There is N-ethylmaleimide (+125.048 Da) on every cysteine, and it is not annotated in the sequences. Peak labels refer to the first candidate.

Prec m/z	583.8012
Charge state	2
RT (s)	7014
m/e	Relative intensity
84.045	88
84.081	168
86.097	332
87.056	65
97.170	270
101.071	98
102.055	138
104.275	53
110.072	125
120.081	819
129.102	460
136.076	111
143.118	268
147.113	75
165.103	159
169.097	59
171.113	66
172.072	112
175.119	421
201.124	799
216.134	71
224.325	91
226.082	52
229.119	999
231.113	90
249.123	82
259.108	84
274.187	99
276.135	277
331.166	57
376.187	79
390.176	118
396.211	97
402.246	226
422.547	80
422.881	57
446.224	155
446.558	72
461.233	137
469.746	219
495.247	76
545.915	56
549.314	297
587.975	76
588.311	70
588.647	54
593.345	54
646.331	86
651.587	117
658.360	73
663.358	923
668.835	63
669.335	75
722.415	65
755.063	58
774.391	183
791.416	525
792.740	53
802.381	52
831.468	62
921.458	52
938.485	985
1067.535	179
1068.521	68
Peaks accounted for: 175.119 is y1, 274.187 is y2, 402.246 is y3, 549.314 is y4, 663.358 is y5, 791.416 is y6, 396.211 is y6^2+, 938.485 is y7, 469.746 is y7^2+, 1067.535 is y8, 229.119 is b2, 376.187 is b3, 646.331 is y5-NH3, 774.391 is y6-NH3, 921.458 is y7-NH3, 461.233 is y7-NH3^2+, 201.124 is a2, 276.135 is int FQ, 390.176 is int FQN, 84.045 is Imm-E-H2O, 87.056 is Imm-N, 101.071 is Imm-Q, 102.055 is Imm-E, 120.081 is Imm-F
Possible peptides:
1. VEFQNFQVR [99%]
Mods: none | Formula: C53H79N15O15 | Calculated monoisotopic mass: 1165.5880 Da | Share of listed intensity explained: 65% | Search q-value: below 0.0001 | Source protein: ABC-type glutathione-S-conjugate transporter (MRP, Q7KTC0) | Organism: Drosophila melanogaster | Observed mass: 1165.588 Da | Order not fixed by the main ion series: none

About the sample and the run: This sample is of Drosophila melanogaster origin. Conditions of this sample: strain: S2R+; material: cells; genotype: control knockdown (lacZ dsRNA). The protease used was trypsin. Measured on Q Exactive Plus (HCD).